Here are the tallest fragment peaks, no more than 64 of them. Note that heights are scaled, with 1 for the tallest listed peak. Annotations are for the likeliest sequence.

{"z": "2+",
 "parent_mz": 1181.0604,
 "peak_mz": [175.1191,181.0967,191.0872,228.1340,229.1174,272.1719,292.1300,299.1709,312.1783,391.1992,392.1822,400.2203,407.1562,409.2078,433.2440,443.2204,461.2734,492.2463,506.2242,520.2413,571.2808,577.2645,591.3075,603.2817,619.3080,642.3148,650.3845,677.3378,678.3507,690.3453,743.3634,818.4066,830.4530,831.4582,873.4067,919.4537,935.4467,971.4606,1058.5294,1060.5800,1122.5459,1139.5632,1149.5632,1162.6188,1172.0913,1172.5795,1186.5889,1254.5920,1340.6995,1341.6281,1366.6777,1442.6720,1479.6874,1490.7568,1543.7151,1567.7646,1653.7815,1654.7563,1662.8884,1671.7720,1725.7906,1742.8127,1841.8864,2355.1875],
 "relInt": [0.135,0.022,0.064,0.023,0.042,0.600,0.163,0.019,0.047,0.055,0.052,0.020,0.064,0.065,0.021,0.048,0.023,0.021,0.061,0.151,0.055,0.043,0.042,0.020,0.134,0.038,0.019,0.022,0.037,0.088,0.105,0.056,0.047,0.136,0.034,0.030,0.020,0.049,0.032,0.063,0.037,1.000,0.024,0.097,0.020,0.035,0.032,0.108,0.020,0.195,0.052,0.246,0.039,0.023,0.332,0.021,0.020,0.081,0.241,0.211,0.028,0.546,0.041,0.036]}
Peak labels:
1139.5632  y10
1742.8127  y16
1543.7151  y14
1442.6720  y13
1671.7720  y15
1341.6281  y12
292.1300  internal-YQ
520.2413  b4
175.1191  y1
619.3080  b5
1254.5920  y11
743.3634  y6
690.3453  b6
1654.7563  y15-NH3
407.1562  internal-DYQ
506.2242  internal-DYQV
818.4066  b7
391.1992  internal-YQV
571.2808  y4
392.1822  b3
443.2204  y3
312.1783  y2
229.1174  b2
1841.8864  y17
642.3148  y5
1122.5459  y10-NH3
919.4537  b8
1725.7906  y16-NH3
228.1340  internal-QV
492.2463  a4
400.2203  internal-VAQT
1653.7815  y15-H2O
299.1709  internal-QVA
Call: LDYQVAQTTSDPAVETAQMHR
Confidence: high
Modified residues: none; Chemical formula: C99H157N29O36S; Monoisotopic mass: 2360.1067 Da; Mass error: -0.2 ppm; Matched intensity: 68%; Backbone bonds with an ion: 16 of 20; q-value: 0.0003; Protein match: NB-ARC domain protein (SRIMR7_12925, A0ABY3YYC4); Residues: 480-500; Order not fixed by the main ion series: L1-D2, P12-E15

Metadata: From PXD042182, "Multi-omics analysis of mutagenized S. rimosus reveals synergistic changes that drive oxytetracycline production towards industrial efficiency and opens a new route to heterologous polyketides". The sample was obtained from Streptomyces rimosus subsp. rimosus. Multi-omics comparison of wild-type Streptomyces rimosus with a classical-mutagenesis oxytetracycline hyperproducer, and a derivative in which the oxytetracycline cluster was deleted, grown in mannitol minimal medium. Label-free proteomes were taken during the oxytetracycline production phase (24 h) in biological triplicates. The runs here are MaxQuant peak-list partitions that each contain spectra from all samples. Conditions of this sample: material: cells. Digested with trypsin. Instrument = Q Exactive HF. Where isotope peaks gave a fragment's charge, it was converted to its singly charged m/z.